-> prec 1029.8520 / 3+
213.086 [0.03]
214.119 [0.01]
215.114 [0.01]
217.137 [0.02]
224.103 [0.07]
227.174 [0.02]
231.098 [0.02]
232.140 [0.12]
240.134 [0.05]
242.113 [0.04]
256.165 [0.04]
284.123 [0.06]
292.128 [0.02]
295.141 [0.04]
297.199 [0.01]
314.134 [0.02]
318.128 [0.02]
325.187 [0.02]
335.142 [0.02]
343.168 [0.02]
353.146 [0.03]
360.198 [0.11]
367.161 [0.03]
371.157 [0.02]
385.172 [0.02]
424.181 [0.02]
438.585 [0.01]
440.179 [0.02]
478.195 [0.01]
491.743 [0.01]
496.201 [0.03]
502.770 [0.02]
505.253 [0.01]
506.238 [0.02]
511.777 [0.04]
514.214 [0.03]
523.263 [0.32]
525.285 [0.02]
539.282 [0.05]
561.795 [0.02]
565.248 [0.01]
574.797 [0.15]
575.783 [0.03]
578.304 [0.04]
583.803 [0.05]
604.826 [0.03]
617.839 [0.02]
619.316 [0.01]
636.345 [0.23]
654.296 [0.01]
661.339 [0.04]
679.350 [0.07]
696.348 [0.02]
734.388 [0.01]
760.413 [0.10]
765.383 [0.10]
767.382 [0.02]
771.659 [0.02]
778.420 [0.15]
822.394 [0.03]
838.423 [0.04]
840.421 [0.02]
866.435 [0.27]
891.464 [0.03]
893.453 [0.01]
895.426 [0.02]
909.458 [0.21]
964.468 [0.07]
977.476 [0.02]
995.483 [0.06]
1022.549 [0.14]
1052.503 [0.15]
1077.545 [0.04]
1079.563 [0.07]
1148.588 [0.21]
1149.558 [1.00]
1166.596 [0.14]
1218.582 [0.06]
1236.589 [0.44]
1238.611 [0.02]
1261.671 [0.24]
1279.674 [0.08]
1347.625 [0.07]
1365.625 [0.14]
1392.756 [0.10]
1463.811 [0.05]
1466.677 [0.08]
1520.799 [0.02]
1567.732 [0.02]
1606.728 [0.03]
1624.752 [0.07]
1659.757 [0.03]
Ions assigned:
mz,ion
213.086,int. TE-H2O
215.114,y(2)-NH3
224.103,int. SPG-H2O
227.174,int. LL
231.098,int. TE
232.140,y(2)
242.113,int. SPG
256.165,b(3)
284.123,int. PGE
292.128,int. YQ
314.134,int. ESP
318.128,int. TES
343.168,y(3)-NH3
360.198,y(3)
371.157,int. ESPG
385.172,int. PGET
502.770,b(11)-H2O++
505.253,y(4)-H2O
506.238,y(4)-NH3
511.777,b(11)++
514.214,int. PGETE
523.263,y(4)
574.797,b(13)-H2O++
578.304,b(7)
583.803,b(13)++
619.316,y(5)-NH3
636.345,y(5)
661.339,b(8)-H2O
679.350,b(8)
760.413,b(9)-H2O
765.383,y(6)
778.420,b(9)
866.435,y(7)
909.458,b(10)
977.476,y(8)-H2O
995.483,y(8)
1022.549,b(11)
1052.503,y(9)
1079.563,b(12)
1148.588,b(13)-H2O
1149.558,y(10)
1166.596,b(13)
1218.582,y(11)-H2O
1236.589,y(11)
1261.671,b(14)-H2O
1279.674,b(14)
1347.625,y(12)-H2O
1365.625,y(12)
1392.756,b(15)
1463.811,b(16)
1466.677,y(13)
1567.732,y(14)
1606.728,y(15)-H2O
1624.752,y(15)
Peptide: ALAAGGHTVMLGSLLAGTTESPGETEIYQGR
Reliability: 99%
Mods: none | Elemental formula: C132H215N37O46S | Calculated monoisotopic mass: 3086.5343 Da | Protein: Inosine-5'-monophosphate dehydrogenase (guaB, A0A0B6AHX8) | Taxon: Priestia megaterium | Neutral mass: 3086.534 Da

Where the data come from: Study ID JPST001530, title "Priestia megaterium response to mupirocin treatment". Sample from Priestia megaterium NBRC 15308 = ATCC 14581. Experimental condition: strain: NBRC 15308 (ATCC 14581). Cleavage enzyme: trypsin. Note that the instrument was Q Exactive.